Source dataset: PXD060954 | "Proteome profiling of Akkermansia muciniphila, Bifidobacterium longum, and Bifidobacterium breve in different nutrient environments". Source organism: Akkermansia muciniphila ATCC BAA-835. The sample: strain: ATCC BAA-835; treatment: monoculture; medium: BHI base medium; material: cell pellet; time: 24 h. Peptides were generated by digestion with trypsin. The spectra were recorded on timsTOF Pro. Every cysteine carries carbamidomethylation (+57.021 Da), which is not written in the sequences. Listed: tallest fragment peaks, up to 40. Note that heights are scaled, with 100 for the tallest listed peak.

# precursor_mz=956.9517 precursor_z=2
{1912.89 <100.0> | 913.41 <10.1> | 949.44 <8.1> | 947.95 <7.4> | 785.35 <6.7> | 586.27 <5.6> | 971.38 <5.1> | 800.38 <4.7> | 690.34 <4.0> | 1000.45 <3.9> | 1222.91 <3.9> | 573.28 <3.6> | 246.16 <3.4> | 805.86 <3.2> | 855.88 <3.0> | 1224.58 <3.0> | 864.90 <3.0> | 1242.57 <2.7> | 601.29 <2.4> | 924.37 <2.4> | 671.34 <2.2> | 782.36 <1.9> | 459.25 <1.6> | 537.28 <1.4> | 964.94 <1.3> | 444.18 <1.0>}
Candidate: LAQTEQEISQAESHDAR (90%)
Mods: none
Precursor mass error: -1.8 ppm
Share of listed intensity explained: 78%
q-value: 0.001
Peptide ends: one end was not made by the enzyme
Fragment assignments:
y2+: 246.16
y7+: 785.35
y8+: 913.41
y9+: 1000.45
y11+: 1242.57
y15++: 864.90
b6+: 671.34
b7+: 800.38
y11-H2O+: 1224.58
y15-H2O++: 855.88
b7-H2O+: 782.36
precursor-H2O++: 947.95
precursor+: 1912.89